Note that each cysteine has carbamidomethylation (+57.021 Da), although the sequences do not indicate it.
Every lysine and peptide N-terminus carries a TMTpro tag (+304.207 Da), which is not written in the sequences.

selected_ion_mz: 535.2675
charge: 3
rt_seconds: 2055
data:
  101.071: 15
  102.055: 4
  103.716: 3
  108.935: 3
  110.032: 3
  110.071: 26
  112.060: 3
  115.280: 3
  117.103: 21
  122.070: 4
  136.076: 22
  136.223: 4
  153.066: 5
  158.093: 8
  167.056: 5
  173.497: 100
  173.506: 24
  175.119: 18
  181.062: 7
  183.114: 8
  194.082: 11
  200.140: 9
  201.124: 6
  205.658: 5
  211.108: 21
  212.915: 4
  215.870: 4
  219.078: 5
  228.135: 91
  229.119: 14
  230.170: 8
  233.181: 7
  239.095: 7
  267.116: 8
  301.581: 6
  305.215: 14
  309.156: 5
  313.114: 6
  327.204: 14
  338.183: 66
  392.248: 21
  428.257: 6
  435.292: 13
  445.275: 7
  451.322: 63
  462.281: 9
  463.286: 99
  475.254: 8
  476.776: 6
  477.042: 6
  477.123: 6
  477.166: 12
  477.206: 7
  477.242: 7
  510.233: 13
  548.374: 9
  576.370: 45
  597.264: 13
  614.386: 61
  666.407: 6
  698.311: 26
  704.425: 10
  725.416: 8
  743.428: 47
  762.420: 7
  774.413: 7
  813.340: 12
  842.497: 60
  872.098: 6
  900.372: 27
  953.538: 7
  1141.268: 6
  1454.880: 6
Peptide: SAIQSDTSGDYR
Conf.: firm
Runners-up: nothing close
PTMs: only the fixed ones
Calculated monoisotopic mass: 1602.7810 Da
Bonds covered: 10 of 11
From protein: Annexin A3 (Anxa3, O35639)
Position in protein: 301-312
Taxon: Mus musculus
Precursor neutral mass: 1602.781 Da
Peak identities: 101.07 = immonium Q, 136.08 = immonium Y, 158.09 = y1-NH3, 175.12 = y1, 305.22 = cleaved tag, 338.18 = y2, 392.25 = b1, 435.29 = a2, 445.28 = b2-H2O, 463.29 = b2, 510.23 = y4, 548.37 = a3, 576.37 = b3, 597.26 = y5, 698.31 = y6, 704.43 = b4, 813.34 = y7, 900.37 = y8

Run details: Organism(s): Mus musculus. The sample was digested using trypsin. Spectra were acquired by HCD fragmentation; the instrument was Orbitrap Fusion.